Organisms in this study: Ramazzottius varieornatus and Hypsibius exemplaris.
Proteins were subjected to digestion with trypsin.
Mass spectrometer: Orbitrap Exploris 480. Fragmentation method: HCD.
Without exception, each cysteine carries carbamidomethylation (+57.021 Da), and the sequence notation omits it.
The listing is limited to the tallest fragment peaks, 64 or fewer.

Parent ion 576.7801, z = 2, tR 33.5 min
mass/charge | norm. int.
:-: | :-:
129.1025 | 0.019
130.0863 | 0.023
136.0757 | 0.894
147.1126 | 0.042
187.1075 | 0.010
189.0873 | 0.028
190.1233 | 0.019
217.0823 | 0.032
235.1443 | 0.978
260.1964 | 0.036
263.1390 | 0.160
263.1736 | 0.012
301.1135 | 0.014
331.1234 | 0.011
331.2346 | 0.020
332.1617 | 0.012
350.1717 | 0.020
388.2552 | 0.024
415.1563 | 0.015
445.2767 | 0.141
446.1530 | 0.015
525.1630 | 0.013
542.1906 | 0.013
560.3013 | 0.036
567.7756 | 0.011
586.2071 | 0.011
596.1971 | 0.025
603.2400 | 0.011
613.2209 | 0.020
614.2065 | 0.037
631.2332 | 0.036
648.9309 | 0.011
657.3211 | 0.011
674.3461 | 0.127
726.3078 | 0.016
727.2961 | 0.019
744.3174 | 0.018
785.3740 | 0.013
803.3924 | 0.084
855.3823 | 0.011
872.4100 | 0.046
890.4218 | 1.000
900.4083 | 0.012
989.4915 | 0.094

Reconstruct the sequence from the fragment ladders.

Precursor neutral mass is 1151.546 Da (m/z 576.7801, charge state 2+).

y ladder, starting at 19.018 for water plus a proton, read from the C-terminus:
y1 147.1126: +128.0948 = K
y2 260.1964: +113.0838 = L/I
y3 331.2346: +71.0382 = A
y4 388.2552: +57.0206 = G
y5 445.2767: +57.0215 = G
y6 560.3013: +115.0246 = D
y7 674.3461: +114.0448 = N
y8 803.3924: +129.0463 = E
y9 890.4218: +87.0294 = S
y10 989.4915: +99.0697 = V
Gap from the last y ion to MH+: 163.06 = Y

The b series is read from the N-terminus and starts from a proton (1.007):
b2 263.1390: +262.1317 = a gap that fits V + Y (order open)
b3 350.1717: +87.0327 = S

The peptide matched here is YVSENDGGALK; its mass is calculated as 1151.546 Da. The ladders do not distinguish L from I.

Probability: 99%
Fragment ions: y1-H2O 129.1025 | y1-NH3 130.0863 | imm Y 136.0757 | y1 147.1126 | internal-VS 187.1075 | internal-SE-CO 189.0873 | internal-SE 217.0823 | a2 235.1443 | y2 260.1964 | b2 263.1390 | internal-DGGA 301.1135 | internal-SEN 331.1234 | y3 331.2346 | b3-H2O 332.1617 | b3 350.1717 | y4 388.2552 | y5 445.2767 | internal-SEND 446.1530 | y6 560.3013 | p-H2O++ 567.7756 | y7-NH3 657.3211 | y7 674.3461 | y8-H2O 785.3740 | y8 803.3924 | y9-H2O 872.4100 | y9 890.4218 | y10 989.4915